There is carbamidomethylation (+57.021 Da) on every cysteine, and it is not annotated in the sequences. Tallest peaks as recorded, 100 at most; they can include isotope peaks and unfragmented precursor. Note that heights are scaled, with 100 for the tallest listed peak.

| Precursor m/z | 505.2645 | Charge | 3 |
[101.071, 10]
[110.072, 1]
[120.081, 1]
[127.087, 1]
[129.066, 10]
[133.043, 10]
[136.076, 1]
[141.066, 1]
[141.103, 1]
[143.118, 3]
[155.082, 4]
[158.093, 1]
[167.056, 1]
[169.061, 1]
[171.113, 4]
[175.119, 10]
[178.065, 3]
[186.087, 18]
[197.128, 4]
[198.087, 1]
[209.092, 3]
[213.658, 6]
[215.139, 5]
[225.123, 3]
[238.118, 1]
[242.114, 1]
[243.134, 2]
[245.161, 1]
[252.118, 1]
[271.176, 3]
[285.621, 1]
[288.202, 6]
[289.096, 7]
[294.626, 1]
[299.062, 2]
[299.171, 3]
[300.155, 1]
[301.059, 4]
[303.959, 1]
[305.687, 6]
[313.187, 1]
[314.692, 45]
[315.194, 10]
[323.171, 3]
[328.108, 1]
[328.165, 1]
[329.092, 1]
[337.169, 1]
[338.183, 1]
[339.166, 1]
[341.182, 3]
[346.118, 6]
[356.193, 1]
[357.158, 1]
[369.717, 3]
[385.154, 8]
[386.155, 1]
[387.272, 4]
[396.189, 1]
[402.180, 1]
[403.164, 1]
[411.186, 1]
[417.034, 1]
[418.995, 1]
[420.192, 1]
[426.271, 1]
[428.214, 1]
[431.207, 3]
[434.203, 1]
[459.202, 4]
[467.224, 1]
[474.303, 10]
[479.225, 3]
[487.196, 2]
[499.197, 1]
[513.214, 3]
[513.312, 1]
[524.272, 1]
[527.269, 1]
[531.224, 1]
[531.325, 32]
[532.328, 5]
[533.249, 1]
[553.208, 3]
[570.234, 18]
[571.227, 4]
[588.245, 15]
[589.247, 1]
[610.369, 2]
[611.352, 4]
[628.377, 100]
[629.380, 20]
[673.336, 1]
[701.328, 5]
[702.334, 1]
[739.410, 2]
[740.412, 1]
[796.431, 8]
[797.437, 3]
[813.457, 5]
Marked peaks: 813.457 is y6, 403.164 is b3, 531.224 is b4, 588.245 is b5, 701.328 is b6, 796.431 is y6-NH3, 385.154 is b3-H2O, 513.214 is b4-H2O, 570.234 is b5-H2O, 101.071 is immonium Q, 120.081 is immonium F, 136.076 is immonium Y, 386.155 is b3-H2O isotope, 589.247 is b5 isotope, 702.334 is b6 isotope, 797.437 is y6-NH3 isotope
Assignment: DTWQGLYKDFLK
How sure: 0.25
Could also be: LGEQRERSASPQR [0.10]

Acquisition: Species: Mus musculus. Recorded for this sample: strain: mHippoE-2; material: hippocampal cell line lysate; extract: RNA pulldown, streptavidin-agarose, biotin elution. Digested with trypsin. Acquired on Q Exactive HF.